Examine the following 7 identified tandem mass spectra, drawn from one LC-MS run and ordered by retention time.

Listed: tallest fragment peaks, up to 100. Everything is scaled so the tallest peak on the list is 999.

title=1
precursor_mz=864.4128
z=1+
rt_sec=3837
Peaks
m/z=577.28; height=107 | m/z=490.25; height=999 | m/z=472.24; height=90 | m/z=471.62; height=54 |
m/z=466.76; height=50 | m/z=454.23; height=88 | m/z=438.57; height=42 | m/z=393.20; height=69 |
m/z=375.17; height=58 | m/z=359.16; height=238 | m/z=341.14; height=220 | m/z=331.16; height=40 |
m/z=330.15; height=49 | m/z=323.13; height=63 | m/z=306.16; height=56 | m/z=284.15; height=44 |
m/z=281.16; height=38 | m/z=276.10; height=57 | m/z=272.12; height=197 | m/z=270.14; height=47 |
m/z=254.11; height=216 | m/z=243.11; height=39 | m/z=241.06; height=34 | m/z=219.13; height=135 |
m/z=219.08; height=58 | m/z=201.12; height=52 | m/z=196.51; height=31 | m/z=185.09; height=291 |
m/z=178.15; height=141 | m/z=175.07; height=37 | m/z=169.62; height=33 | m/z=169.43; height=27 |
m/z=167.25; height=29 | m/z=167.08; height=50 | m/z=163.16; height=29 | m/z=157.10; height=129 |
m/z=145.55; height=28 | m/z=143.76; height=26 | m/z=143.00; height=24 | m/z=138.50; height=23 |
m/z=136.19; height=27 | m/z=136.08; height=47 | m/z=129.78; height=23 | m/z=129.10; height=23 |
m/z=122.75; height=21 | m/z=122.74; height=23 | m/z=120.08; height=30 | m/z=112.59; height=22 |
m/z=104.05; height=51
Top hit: VGMSPSSSL
Confidence in the match: 99%
Close rivals: none close
Modified residues: none
Chemical formula: C35H61N9O14S
Theoretical neutral mass: 863.4059 Da
Backbone bonds with an ion: 6 of 8
Organism: Homo sapiens
Peak labels: 490.25 -> y(5) | 359.16 -> internal SPSS | 254.11 -> internal SPS-H2O | 272.12 -> internal SPS | 219.13 -> y(2) | 157.10 -> b(2) | 577.28 -> y(6) | 472.24 -> y(5)-H2O | 393.20 -> y(4) | 375.17 -> b(4) | 276.10 -> internal GMS | 306.16 -> y(3) | 201.12 -> y(2)-H2O | 104.05 -> imm. M | 129.10 -> a(2)

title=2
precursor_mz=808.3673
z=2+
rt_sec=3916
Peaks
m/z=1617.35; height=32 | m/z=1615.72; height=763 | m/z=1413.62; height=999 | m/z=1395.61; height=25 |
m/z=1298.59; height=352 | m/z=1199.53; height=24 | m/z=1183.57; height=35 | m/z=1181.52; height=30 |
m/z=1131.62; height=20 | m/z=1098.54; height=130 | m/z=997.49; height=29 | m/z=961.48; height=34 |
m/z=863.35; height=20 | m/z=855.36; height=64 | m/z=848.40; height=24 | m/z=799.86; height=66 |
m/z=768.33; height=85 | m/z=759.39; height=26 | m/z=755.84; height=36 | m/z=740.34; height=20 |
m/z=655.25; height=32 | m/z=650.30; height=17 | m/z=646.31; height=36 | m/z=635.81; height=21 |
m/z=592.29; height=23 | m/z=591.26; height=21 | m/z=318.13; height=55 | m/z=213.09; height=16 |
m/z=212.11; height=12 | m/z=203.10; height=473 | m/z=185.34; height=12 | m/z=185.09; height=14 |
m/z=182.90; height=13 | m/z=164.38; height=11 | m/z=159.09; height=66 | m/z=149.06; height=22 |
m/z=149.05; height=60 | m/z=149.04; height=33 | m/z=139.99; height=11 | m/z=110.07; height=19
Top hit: DDWTHLSSKEVDPS
Confidence in the match: 99%
Close rivals: none close
Modified residues: none
Chemical formula: C69H102N18O27
Theoretical neutral mass: 1614.7162 Da
Backbone bonds with an ion: 8 of 13
Organism: Homo sapiens
Peak labels: 1413.62 -> b(12) | 1615.72 -> precursor | 203.10 -> y(2) | 1298.59 -> b(11) | 1098.54 -> y(10) | 768.33 -> b(6) | 159.09 -> imm. W | 855.36 -> b(7) | 318.13 -> y(3) | 755.84 -> b(13)++ | 961.48 -> y(9) | 655.25 -> b(5) | 1181.52 -> b(10)-H2O | 1395.61 -> b(12)-H2O | 1199.53 -> b(10) | 848.40 -> y(8) | 591.26 -> b(10)-H2O++ | 740.34 -> a(6) | 110.07 -> imm. H | 213.09 -> internal DP | 185.09 -> y(2)-H2O

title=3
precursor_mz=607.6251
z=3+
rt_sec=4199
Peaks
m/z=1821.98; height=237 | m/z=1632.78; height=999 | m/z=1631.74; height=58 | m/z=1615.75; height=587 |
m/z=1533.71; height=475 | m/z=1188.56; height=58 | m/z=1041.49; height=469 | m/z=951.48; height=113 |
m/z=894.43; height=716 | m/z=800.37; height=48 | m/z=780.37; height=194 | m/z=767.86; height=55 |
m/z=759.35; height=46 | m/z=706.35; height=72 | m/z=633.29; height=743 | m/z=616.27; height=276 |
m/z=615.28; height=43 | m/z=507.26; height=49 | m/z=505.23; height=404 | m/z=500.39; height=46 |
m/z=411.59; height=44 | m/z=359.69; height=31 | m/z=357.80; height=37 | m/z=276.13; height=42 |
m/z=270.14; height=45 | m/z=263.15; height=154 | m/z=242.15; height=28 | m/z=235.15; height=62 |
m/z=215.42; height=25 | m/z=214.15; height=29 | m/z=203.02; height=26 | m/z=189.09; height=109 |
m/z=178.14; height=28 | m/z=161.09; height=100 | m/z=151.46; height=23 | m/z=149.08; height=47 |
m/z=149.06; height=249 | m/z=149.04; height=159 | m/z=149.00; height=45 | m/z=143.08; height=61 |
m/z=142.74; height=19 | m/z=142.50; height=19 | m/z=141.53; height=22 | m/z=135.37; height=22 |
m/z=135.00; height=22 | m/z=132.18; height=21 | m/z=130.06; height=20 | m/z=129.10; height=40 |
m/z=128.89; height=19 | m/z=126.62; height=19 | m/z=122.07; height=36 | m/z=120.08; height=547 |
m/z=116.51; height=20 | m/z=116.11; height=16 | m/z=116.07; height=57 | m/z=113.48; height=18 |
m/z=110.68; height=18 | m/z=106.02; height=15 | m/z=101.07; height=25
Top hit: STVFRSTDFFQSREN
Confidence in the match: 90%
Close rivals: none close
Modified residues: none
Chemical formula: C79H117N23O27
Theoretical neutral mass: 1819.8489 Da
Backbone bonds with an ion: 6 of 14
Organism: Homo sapiens
Peak labels: 1632.78 -> y(13) | 633.29 -> y(5) | 894.43 -> b(8) | 1615.75 -> y(13)-NH3 | 120.08 -> imm. F | 1533.71 -> y(12) | 1041.49 -> b(9) | 505.23 -> y(4) | 616.27 -> y(5)-NH3 | 780.37 -> y(6) | 189.09 -> b(2) | 161.09 -> a(2) | 1188.56 -> b(10) | 270.14 -> b(3)-H2O | 615.28 -> y(5)-H2O | 276.13 -> internal FQ | 101.07 -> imm. Q

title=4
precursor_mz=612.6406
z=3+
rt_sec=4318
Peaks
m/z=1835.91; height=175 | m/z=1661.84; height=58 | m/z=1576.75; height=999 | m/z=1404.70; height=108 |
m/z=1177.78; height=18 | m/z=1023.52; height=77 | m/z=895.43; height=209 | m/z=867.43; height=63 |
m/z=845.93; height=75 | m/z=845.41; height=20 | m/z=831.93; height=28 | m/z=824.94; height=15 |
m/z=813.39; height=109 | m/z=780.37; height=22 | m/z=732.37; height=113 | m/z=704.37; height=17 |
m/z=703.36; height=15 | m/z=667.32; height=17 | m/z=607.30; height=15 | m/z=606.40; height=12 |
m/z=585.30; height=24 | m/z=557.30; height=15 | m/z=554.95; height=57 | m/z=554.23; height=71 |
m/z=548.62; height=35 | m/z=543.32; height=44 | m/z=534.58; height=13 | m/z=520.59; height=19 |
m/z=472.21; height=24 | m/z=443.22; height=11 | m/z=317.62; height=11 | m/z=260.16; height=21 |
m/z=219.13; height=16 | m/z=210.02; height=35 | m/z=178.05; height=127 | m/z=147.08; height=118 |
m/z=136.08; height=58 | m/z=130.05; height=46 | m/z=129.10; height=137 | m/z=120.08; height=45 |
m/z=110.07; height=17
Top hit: EARDIFYKPFHGDIQ
Confidence in the match: 98%
Close rivals: none close
Modified residues: none
Chemical formula: C85H122N22O24
Theoretical neutral mass: 1834.9002 Da
Backbone bonds with an ion: 8 of 14
Organism: Homo sapiens
Peak labels: 1576.75 -> b(13) | 895.43 -> b(7) | 1835.91 -> precursor | 147.08 -> y(1) | 732.37 -> b(6) | 813.39 -> y(7) | 1404.70 -> b(11) | 1023.52 -> b(8) | 554.23 -> internal PFHGD | 867.43 -> a(7) | 136.08 -> imm. Y | 130.05 -> y(1)-NH3 | 120.08 -> imm. F | 585.30 -> b(5) | 472.21 -> b(4) | 780.37 -> b(13)-NH3++ | 260.16 -> y(2) | 845.41 -> b(14)++ | 110.07 -> imm. H | 667.32 -> internal PFHGDI | 704.37 -> a(6) | 557.30 -> a(5)

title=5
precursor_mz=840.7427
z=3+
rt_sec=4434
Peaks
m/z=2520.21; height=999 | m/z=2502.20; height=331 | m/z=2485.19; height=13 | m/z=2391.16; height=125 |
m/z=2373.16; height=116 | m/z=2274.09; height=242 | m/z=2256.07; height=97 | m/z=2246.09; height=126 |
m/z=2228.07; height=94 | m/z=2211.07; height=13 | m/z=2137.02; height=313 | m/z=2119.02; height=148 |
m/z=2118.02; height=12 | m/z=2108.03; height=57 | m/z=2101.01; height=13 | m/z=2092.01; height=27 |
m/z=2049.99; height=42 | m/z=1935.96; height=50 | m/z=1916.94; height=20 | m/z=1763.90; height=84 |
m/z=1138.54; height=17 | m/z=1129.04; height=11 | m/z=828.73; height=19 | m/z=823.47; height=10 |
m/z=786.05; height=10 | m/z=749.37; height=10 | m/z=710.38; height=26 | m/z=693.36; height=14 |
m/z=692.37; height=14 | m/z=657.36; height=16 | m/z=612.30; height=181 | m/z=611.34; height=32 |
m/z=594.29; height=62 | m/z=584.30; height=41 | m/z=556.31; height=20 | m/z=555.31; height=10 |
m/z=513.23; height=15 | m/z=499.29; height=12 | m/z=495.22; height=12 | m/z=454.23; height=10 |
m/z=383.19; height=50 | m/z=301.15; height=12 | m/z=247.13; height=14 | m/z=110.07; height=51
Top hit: EPLSYTRFSLARQVDGDNSHVE
Confidence in the match: 90%
Close rivals: none close
Modified residues: none
Chemical formula: C108H166N32O38
Theoretical neutral mass: 2519.2041 Da
Backbone bonds with an ion: 7 of 21
Organism: Homo sapiens
Peak labels: 2520.21 -> precursor | 2137.02 -> b(19) | 2274.09 -> b(20) | 2119.02 -> b(19)-H2O | 2246.09 -> a(20) | 2391.16 -> y(21) | 2373.16 -> b(21) | 2256.07 -> b(20)-H2O | 1763.90 -> b(15) | 110.07 -> imm. H | 1935.96 -> b(17) | 2049.99 -> b(18) | 247.13 -> y(2)

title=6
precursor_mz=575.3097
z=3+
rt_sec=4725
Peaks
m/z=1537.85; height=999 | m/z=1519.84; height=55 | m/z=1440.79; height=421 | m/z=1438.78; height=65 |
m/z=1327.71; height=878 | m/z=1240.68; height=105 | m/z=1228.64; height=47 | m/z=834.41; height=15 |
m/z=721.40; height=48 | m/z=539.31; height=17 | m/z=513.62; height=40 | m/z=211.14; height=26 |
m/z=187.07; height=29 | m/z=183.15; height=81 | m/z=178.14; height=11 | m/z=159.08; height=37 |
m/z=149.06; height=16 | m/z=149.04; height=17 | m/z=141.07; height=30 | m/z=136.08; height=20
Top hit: GEPLSYTRFSLARQV
Confidence in the match: 90%
Close rivals: none close
Modified residues: none
Chemical formula: C77H122N22O23
Theoretical neutral mass: 1722.9053 Da
Backbone bonds with an ion: 5 of 14
Organism: Homo sapiens
Peak labels: 1537.85 -> y(13) | 1327.71 -> y(11) | 1440.79 -> y(12) | 1240.68 -> y(10) | 183.15 -> internal PL-CO | 1519.84 -> y(13)-H2O | 159.08 -> a(2) | 187.07 -> b(2) | 211.14 -> internal PL | 136.08 -> imm. Y | 539.31 -> y(9)++

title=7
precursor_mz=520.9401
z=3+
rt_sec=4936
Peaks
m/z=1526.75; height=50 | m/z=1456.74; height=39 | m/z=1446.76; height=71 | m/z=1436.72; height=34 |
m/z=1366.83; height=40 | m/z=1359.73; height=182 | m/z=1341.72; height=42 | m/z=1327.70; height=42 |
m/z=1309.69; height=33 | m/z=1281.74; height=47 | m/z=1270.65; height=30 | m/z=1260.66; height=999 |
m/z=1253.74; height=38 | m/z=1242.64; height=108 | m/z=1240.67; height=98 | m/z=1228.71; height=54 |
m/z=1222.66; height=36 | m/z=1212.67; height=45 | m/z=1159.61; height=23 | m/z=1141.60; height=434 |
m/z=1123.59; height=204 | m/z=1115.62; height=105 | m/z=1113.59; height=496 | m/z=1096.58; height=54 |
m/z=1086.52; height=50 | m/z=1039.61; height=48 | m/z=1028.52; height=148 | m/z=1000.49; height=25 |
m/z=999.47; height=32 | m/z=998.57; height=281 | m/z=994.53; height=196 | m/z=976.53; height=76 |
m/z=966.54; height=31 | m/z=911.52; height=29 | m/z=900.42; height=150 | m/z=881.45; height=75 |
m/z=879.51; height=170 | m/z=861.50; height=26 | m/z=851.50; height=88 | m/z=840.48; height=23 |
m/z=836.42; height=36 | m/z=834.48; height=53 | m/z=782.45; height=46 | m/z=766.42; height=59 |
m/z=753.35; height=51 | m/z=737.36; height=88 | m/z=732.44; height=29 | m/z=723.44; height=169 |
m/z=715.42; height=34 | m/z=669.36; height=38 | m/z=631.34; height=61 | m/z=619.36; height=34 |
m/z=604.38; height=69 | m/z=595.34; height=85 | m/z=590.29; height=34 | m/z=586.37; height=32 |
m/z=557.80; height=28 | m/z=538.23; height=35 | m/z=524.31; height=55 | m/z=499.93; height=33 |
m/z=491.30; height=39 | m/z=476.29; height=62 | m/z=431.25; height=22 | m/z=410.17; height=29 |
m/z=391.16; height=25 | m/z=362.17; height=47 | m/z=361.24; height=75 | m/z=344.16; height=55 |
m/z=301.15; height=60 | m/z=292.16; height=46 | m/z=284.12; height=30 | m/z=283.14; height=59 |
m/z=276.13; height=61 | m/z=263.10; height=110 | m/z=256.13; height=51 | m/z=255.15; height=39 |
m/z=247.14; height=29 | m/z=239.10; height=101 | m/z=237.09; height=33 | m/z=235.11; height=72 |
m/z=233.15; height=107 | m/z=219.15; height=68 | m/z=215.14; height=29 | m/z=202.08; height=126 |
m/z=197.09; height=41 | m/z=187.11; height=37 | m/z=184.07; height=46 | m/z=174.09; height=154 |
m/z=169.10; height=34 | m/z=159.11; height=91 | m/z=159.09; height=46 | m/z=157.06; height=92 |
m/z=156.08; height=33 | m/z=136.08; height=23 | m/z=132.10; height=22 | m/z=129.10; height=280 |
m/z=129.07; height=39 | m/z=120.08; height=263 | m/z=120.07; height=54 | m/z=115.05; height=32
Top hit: NSVFDFQKAYKLT
Confidence in the match: 99%
Close rivals: none close
Modified residues: none
Chemical formula: C73H109N17O21
Theoretical neutral mass: 1559.7984 Da
Backbone bonds with an ion: 12 of 12
Organism: Homo sapiens
Peak labels: 1260.66 -> y(10) | 1113.59 -> y(9) | 998.57 -> y(8) | 120.08 -> imm. F | 1359.73 -> y(11) | 723.44 -> y(6) | 174.09 -> a(2) | 202.08 -> b(2) | 263.10 -> internal FD | 233.15 -> y(2) | 159.11 -> internal SV-CO | 851.50 -> y(7) | 595.34 -> y(5) | 361.24 -> y(3) | 235.11 -> internal AY | 1446.76 -> y(12) | 219.15 -> internal VF-CO | 476.29 -> internal AYKL | 276.13 -> internal FQ | 301.15 -> b(3) | 283.14 -> b(3)-H2O | 524.31 -> y(4) | 120.07 -> y(1) | 834.48 -> y(7)-NH3 | 362.17 -> internal VFD | 184.07 -> b(2)-H2O | 292.16 -> internal YK | 1341.72 -> y(11)-H2O | 491.30 -> internal KAYK | 187.11 -> internal SV | 538.23 -> internal FDFQ | 169.10 -> internal SV-H2O | 284.12 -> b(3)-NH3 | 247.14 -> internal VF | 410.17 -> internal FDF | 215.14 -> y(2)-H2O | 391.16 -> internal DFQ | 136.08 -> imm. Y

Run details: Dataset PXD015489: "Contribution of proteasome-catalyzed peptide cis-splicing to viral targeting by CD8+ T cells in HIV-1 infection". Biological source: Homo sapiens. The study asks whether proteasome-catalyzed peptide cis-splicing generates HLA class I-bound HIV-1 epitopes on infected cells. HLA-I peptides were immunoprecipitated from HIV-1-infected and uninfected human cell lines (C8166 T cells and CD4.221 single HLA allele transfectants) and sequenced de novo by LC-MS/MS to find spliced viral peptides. Conditions of this sample: strain: CD4.221 HLA-C*03:03 transfectant; material: B cell line cells; treatment: HIV-1 NL4-3 infection; extract: HLA class I-bound peptides (W6/32 immunoprecipitation). The experiment did not involve protease digestion of the sample. The measurements were made on Orbitrap Fusion Lumos.